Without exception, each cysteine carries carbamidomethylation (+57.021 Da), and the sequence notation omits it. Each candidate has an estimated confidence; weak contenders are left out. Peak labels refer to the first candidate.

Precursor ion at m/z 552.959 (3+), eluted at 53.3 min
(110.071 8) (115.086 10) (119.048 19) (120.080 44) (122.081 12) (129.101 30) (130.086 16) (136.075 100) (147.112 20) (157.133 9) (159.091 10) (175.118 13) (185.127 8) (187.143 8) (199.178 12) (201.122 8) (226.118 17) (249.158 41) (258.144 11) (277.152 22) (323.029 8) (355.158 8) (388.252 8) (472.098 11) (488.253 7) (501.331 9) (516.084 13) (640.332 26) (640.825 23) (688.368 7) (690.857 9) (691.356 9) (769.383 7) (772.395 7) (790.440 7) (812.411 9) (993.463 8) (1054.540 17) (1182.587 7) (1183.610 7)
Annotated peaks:
129.101: y1-H2O
130.086: y1-NH3
136.075: immonium Y
147.112: y1
201.122: internal IS
226.118: internal PQ
249.158: a2
258.144: y2-NH3
277.152: b2
388.252: y3
501.331: y4
640.332: y11++
690.857: y12++
691.356: y12++ isotope
772.395: y13++
790.440: y7
1054.540: y9
Top hit: LYTPQEISAMILQK plus a sodium ion in place of a proton (+21.982 Da), site not determined [90%]

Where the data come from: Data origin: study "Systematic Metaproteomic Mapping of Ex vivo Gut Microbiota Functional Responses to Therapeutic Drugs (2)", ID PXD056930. Conditions of this sample: organism: human gut metagenome; material: feces (ex vivo cultured gut microbiota). Digest: trypsin. Mass spectrometer: Orbitrap Exploris 480. Fragmentation method: HCD.